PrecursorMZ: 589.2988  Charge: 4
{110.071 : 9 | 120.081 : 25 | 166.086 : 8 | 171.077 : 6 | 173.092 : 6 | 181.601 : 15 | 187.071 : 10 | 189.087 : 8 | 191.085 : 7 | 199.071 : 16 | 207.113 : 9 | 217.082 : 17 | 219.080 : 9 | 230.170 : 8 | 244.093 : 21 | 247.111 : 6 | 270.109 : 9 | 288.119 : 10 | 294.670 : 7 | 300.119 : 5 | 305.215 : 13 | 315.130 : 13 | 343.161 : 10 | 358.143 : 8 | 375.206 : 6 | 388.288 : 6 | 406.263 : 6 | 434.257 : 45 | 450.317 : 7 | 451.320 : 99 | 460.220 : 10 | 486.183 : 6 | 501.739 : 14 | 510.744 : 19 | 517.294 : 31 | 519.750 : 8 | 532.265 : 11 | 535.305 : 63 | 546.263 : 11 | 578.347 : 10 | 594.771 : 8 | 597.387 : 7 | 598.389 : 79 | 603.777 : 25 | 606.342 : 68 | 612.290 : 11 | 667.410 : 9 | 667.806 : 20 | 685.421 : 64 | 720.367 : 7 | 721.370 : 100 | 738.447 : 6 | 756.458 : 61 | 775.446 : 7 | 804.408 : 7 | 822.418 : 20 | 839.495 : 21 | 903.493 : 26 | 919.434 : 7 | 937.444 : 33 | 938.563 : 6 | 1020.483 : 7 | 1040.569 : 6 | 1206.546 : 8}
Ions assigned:
120.08 immonium F
173.09 int. TA
187.07 int. AD
189.09 int. DT-CO
191.09 int. M[Oxidation]A-CO
199.07 int. DT-H2O
217.08 int. DT
219.08 int. M[Oxidation]A
244.09 int. DQ
247.11 int. VM[Oxidation]
270.11 int. TAD-H2O
288.12 int. TAD
305.22 intact tag
315.13 int. ADQ
343.16 int. DQV
406.26 a1+
434.26 b1+
451.32 y1+
517.29 b2-H2O+
535.31 b2+
578.35 a3+
598.39 y2+
606.34 b3+
667.41 y3-H2O+
685.42 y3+
721.37 b4+
738.45 y4-H2O+
756.46 y4+
804.41 b5-H2O+
822.42 b5+
839.50 y5-CH4SO+
903.49 y5+
919.43 b6-H2O+
937.44 b6+
938.56 y6-CH4SO+
1020.48 b7-H2O+
1206.55 b9-H2O+
Ranking:
#1 [TMTpro]-ETADTDTADQVM[Oxidation]ASFK[TMTpro] (99%)
Theoretical neutral mass: 2353.1605 Da | Mass error: +2.4 ppm | Explained intensity: 78% | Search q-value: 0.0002 | Observed mass: 2353.166 Da

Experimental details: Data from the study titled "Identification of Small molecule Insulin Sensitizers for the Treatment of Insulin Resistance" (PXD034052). Sample organism: Mus musculus. Sample conditions: multiplex: pooled TMTpro-16plex channels of mixed experimental conditions. Proteolysis: trypsin. MS/MS on Orbitrap Eclipse, fragmentation by HCD.